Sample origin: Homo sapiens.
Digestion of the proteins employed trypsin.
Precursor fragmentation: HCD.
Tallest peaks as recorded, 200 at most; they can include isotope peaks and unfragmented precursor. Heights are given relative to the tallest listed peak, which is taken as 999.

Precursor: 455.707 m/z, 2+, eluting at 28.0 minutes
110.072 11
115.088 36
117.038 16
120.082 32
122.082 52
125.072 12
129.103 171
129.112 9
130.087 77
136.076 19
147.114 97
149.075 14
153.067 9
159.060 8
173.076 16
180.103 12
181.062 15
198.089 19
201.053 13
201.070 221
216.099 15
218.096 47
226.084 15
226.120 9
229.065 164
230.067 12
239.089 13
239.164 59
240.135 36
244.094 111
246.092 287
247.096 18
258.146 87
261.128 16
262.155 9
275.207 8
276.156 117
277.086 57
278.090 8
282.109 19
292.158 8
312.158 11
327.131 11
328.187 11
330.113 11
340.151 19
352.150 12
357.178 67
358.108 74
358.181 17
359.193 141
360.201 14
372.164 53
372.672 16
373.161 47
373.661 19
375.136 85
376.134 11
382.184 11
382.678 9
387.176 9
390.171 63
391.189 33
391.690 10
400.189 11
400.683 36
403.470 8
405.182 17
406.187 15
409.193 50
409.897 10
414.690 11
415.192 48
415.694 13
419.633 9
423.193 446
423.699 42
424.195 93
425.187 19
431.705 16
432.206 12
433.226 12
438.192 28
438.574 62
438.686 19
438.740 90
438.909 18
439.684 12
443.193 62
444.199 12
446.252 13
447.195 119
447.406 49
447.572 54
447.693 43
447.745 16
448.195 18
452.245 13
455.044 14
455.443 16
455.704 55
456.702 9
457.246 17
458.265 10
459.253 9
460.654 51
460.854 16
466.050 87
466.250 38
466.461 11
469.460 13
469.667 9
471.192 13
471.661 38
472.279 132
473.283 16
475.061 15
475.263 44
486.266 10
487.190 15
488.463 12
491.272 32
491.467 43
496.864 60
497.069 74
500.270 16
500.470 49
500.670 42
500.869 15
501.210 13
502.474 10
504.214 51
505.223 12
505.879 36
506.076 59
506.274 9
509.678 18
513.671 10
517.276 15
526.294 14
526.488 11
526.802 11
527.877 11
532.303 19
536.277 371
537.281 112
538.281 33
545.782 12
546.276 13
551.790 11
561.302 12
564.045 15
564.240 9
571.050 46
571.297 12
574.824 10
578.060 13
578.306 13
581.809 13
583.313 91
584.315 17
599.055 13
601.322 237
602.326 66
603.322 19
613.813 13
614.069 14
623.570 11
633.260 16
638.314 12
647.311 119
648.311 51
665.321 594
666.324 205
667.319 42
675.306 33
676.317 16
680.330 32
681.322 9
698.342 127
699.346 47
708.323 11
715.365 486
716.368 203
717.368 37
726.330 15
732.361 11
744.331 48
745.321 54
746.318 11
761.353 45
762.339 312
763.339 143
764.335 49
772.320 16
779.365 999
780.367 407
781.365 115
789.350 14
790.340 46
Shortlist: {"MNELM[Oxidation]EK": "99%"}
Modifications: oxidation on M5
Calculated monoisotopic mass: 909.3936 Da
Order not shown by the fragments: none
Assigned peaks: 147.11 y1+, 276.16 y2+, 423.19 y3+, 536.28 y4+, 665.32 y5+, 779.37 y6+, 246.09 b2+, 375.14 b3+, 129.10 y1-H2O+, 130.09 y1-NH3+, 258.15 y2-H2O+, 359.19 y3-CH4SO+, 405.18 y3-H2O+, 472.28 y4-CH4SO+, 601.32 y5-CH4SO+, 647.31 y5-H2O+, 715.37 y6-CH4SO+, 761.35 y6-H2O+, 762.34 y6-NH3+, 229.07 b2-NH3+, 358.11 b3-NH3+, 471.19 b4-NH3+, 218.10 a2+, 447.20 precursor-NH3++, 455.70 precursor++, 216.10 internal NE-CO, 226.08 internal NE-H2O, 244.09 internal NE, 261.13 internal LM[Oxidation], 277.09 internal M[Oxidation]E, 357.18 internal NEL, 390.17 internal ELM[Oxidation], 504.21 internal NELM[Oxidation], 230.07 b2-NH3+ isotope, 247.10 b2+ isotope, 278.09 internal M[Oxidation]E isotope, 358.18 internal NEL isotope, 424.20 y3+ isotope, 447.69 precursor-NH3++ isotope, 448.20 precursor-NH3++ 2nd isotope, 473.28 y4-CH4SO+ isotope, 537.28 y4+ isotope, 538.28 y4+ 2nd isotope, 602.33 y5-CH4SO+ isotope, 648.31 y5-H2O+ isotope, 666.32 y5+ isotope, 716.37 y6-CH4SO+ isotope, 717.37 y6-CH4SO+ 2nd isotope, 763.34 y6-NH3+ isotope, 780.37 y6+ isotope, 781.37 y6+ 2nd isotope